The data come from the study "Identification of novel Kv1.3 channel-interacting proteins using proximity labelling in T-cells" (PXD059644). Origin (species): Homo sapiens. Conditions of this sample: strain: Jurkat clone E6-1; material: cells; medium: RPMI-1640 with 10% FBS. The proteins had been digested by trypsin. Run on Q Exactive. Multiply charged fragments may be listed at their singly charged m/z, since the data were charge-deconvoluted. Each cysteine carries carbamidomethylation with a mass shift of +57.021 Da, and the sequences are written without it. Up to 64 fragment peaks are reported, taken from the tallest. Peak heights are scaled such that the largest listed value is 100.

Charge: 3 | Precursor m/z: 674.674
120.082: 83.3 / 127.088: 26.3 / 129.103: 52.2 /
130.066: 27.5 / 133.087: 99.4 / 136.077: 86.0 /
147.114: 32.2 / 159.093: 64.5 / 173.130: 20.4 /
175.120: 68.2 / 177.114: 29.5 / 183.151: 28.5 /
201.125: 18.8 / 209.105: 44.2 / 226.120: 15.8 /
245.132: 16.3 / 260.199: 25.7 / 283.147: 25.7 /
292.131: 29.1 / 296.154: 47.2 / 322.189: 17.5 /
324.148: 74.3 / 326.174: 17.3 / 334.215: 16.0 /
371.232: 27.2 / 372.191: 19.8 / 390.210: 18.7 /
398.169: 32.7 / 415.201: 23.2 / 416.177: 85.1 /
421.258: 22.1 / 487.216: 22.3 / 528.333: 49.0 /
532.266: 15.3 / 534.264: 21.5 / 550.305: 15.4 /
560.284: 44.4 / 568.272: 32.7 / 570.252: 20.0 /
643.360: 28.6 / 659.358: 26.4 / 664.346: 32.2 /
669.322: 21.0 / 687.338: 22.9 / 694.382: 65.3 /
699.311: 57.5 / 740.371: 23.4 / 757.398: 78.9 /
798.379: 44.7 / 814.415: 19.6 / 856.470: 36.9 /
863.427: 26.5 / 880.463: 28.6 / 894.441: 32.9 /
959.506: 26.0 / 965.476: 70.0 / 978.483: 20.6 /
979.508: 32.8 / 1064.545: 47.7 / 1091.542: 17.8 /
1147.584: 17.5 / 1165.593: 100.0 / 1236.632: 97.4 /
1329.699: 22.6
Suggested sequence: QYIRTFVDYAQKNGYR (confidence 45%); alternatively AHLPRPRTPNSSCSTPSR selected as M+1 (confidence 5%)
Another sequence also explains some of the peaks.
Measured neutral mass: 2021.000 Da
Fragment annotation (first sequence):
Y immonium	136.077
F immonium	120.082
b12++	757.398
y1	175.120
b2	292.131
b13++	814.415